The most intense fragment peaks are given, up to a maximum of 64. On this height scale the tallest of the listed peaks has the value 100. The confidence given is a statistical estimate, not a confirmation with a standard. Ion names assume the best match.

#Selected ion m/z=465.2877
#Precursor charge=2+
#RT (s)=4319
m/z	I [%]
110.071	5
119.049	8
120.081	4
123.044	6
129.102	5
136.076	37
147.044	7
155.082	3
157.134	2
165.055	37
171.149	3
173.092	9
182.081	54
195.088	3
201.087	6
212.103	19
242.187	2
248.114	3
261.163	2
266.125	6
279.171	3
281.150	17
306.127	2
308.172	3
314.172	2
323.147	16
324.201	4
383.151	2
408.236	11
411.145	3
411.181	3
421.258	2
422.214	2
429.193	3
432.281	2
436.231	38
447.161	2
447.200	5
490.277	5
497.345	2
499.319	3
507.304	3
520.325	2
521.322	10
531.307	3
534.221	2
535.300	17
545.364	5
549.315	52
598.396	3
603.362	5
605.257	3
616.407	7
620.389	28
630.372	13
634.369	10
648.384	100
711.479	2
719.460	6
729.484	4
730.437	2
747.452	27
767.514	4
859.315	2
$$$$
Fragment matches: 432.281 [y(4)], 545.364 [y(5) +L], 616.407 [y(6) +A], 729.484 [y(7) +L], 201.087 [b(2) +AE], 314.172 [b(3) +L], 598.396 [y(6)-H2O], 711.479 [y(7)-H2O], 421.258 [y(8)-NH3(2+)], 173.092 [a(2)]
Proposed peptides:
* AELALKATL: 90%
Modified residues: none; Formula: C42H76N10O13; Calculated mass: 928.5593 Da; Share of listed intensity explained: 6%; Bond coverage: 4 of 8; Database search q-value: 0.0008; From protein: Nuclear autoantigenic sperm protein (NASP, P49321); Residues: 666-674; Organism: Homo sapiens

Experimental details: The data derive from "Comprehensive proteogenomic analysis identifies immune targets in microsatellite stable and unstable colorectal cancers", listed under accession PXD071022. The sample was prepared from Homo sapiens. The sample: material: primary tumor tissue (sigmoid colon); clinical group: colon adenocarcinoma; extract: HLA class I peptides (W6/32 immunoprecipitation). No protease digestion was performed before the peptides were measured. Data acquired on Orbitrap Ascend.